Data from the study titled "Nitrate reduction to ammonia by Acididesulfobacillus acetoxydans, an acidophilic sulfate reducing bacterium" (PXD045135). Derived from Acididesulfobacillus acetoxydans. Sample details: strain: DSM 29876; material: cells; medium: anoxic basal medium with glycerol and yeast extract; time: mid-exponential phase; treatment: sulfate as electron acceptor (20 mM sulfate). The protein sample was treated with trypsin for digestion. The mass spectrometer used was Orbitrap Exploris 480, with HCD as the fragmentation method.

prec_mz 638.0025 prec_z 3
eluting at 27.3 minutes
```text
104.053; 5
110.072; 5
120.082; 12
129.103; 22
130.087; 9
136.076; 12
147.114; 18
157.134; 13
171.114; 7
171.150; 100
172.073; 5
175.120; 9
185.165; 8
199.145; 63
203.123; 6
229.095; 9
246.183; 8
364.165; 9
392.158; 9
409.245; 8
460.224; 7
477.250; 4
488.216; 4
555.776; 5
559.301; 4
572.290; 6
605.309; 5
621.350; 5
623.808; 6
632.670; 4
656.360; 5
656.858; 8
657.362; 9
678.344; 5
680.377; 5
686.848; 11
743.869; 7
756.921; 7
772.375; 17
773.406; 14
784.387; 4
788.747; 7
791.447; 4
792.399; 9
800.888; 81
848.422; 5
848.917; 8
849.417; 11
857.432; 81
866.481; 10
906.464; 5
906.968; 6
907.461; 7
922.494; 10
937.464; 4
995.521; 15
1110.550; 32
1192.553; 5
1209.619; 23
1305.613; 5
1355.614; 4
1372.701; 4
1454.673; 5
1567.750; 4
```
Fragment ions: 147.114 [y1] | 246.183 [y2] | 409.245 [y3] | 680.377 [y5] | 866.481 [y7] | 995.521 [y8] | 1110.550 [y9] | 555.776 [y9 2+] | 1209.619 [y10] | 605.309 [y10 2+] | 1372.701 [y11] | 686.848 [y11 2+] | 743.869 [y12 2+] | 772.375 [y13 2+] | 800.888 [y14 2+] | 857.432 [y15 2+] | 906.968 [y16 2+] | 199.145 [b2] | 129.103 [y1-H2O] | 130.087 [y1-NH3] | 848.422 [y15-H2O 2+] | 848.917 [y15-NH3 2+] | 171.150 [a2] | 171.114 [int(IG)] | 172.073 [int(GN)] | 229.095 [int(GGN)] | 392.158 [int(GGNY)] | 136.076 [Y immonium] | 849.417 [y15-NH3 2+ isotope] | 907.461 [y16 2+ isotope]
Proposed peptide: VVIGGNYVDESVRDYVK (confidence 99%)
Formula: C85H134N22O28 | Calculated monoisotopic mass: 1910.9738 Da | Precursor mass error: +6.2 ppm | Matched intensity: 74% | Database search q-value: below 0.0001 | Source protein: Cobalamin (Vitamin B12)-binding domain protein (DEACI_1432, A0A8S0W7H8) | Taxon: Acididesulfobacillus acetoxydans | Order not shown by the fragments: S11-V12, R13-D14